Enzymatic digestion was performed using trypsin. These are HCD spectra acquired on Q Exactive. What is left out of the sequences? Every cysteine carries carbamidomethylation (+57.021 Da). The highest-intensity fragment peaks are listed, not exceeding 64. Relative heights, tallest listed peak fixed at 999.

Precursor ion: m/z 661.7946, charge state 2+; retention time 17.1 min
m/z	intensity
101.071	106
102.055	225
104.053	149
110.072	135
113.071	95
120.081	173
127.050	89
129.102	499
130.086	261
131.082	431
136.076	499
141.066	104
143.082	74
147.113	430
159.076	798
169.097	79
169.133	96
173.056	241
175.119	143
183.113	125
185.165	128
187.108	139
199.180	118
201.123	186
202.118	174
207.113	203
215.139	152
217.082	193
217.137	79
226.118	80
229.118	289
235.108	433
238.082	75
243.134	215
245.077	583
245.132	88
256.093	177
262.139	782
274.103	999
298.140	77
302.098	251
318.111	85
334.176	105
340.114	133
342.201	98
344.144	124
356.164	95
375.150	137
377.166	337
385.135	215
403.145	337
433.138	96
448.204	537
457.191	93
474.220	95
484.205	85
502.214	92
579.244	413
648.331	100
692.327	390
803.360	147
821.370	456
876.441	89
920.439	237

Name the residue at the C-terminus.
K = lysine.

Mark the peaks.
y1 +K 147.11, y2 +D 262.14, y3 +D 377.17, y4 +A 448.20, y5 +M 579.24, y6 +L 692.33, y7 +E 821.37, y8 +V 920.44, b2 +TG 159.08, b3 +D 274.10, b4 +E 403.15, b5 +V 502.21, y1-H2O 129.10, y1-NH3 130.09, y7-H2O 803.36, b2-H2O 141.07, b3-H2O 256.09, b4-H2O 385.14, b5-H2O 484.21, a2 131.08, a4 375.15, a5 474.22, internal GD 173.06, internal EV-CO 201.12, internal EL-CO 215.14, internal DE-CO 217.08, internal LM-CO 217.14, internal EV 229.12, internal EL 243.13, internal DE 245.08, internal LM 245.13, internal GDE 302.10, internal MAD 318.11, internal VEL 342.20, internal DEV 344.14, internal MADD 433.14, imm E 102.06, imm M 104.05

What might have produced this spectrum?
1. TGDEVELMADDK | 99%

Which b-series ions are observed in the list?
b2, b3, b4 and b5.